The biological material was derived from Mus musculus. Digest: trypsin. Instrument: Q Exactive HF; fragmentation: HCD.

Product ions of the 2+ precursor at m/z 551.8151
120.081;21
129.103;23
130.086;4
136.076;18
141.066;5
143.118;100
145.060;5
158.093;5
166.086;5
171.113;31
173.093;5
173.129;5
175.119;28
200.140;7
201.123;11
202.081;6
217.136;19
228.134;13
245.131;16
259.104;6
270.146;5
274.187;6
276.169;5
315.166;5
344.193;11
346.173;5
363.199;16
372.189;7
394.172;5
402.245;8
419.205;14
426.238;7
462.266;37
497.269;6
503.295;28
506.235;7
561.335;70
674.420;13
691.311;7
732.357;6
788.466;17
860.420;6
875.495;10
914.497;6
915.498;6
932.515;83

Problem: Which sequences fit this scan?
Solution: AVGSNIVVSTR 0.99

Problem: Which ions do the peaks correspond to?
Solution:
143.118: a_2
145.060: GS internal
158.093: y_1-NH3
171.113: b_2
175.119: y_1
200.140: a_3
202.081: SN internal
228.134: b_3
259.104: GSN internal
276.169: y_2
315.166: b_4
346.173: y_3-NH3
363.199: y_3
372.189: GSNI internal
462.266: y_4
561.335: y_5
674.420: y_6
788.466: y_7
875.495: y_8
914.497: y_9-H2O
915.498: y_9-NH3
932.515: y_9

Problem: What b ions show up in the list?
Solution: b2, b3 and b4.